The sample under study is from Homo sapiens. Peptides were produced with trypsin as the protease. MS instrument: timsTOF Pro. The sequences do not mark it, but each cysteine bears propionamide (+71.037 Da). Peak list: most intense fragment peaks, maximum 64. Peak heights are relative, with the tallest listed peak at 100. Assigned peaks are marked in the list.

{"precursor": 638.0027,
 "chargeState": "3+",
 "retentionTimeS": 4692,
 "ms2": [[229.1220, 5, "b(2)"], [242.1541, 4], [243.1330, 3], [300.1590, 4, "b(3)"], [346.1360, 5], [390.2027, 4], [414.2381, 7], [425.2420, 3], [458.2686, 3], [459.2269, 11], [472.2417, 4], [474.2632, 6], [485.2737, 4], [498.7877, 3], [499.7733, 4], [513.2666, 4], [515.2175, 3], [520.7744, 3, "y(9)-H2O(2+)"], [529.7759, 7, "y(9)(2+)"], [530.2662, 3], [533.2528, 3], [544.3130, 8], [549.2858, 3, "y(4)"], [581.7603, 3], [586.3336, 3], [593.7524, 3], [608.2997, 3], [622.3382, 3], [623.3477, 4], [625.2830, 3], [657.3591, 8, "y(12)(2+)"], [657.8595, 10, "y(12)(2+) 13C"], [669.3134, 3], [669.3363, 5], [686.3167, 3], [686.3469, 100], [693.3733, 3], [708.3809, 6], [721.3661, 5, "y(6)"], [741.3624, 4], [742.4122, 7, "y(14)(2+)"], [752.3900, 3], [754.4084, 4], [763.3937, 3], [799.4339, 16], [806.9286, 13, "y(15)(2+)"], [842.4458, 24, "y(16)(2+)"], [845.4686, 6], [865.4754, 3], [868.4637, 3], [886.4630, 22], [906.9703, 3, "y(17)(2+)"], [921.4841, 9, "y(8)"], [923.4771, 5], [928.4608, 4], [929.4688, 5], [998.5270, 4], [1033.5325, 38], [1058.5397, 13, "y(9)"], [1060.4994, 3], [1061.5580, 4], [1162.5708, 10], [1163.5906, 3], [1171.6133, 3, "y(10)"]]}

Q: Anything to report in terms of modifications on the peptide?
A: Negative.

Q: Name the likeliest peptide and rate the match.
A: VEAEGLAALHSLTACLSR, 99%
Another precursor seems to contribute: IEFSLPDLEGR (2+), giving b(2) (243.1330), b(3) (390.2027), y(6) (686.3469), y(7) (799.4339), y(8) (886.4630), y(9) (1033.5325), y(10) (1162.5708)